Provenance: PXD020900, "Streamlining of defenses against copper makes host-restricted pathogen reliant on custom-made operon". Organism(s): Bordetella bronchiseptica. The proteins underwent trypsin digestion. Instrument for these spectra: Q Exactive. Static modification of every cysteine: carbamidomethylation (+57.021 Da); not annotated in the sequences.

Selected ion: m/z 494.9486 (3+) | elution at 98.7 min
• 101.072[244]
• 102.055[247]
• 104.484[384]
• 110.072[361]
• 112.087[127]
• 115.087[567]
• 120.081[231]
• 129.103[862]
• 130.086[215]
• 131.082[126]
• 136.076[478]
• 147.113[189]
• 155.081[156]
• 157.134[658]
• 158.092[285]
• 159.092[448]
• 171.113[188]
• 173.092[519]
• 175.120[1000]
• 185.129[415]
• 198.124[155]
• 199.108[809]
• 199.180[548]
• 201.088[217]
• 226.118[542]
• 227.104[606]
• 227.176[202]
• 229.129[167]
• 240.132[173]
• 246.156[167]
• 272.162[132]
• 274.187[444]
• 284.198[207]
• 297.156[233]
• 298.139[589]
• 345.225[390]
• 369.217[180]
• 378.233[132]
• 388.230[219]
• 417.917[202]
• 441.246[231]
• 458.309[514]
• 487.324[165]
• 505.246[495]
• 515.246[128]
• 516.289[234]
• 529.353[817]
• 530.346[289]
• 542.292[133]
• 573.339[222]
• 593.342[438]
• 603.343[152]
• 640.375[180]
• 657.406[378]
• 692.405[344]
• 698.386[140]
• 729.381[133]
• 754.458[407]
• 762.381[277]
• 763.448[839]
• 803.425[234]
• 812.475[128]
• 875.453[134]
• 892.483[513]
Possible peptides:
1. AEKEGITPQALVAR | confident
Formula: C64H111N19O21
Intensity explained: 31%
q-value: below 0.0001
Precursor neutral mass: 1481.824 Da
Order taken from the database: A1-E2, K3-G5, I6-T7
Marked peaks: 175.120 [y1+]; 246.156 [y2+]; 345.225 [y3+]; 458.309 [y4+]; 529.353 [y5+]; 657.406 [y6+]; 754.458 [y7+]; 201.088 [b2+]; 515.246 [b5+]; 729.381 [b7+]; 158.092 [y1-NH3+]; 229.129 [y2-NH3+]; 640.375 [y6-NH3+]; 369.217 [y7-NH3++]; 173.092 [a2+]; 272.162 [int GIT]; 284.198 [int ALV]; 297.156 [int PQA]; 101.072 [imm Q]; 102.055 [imm E]; 112.087 [imm R-NH3]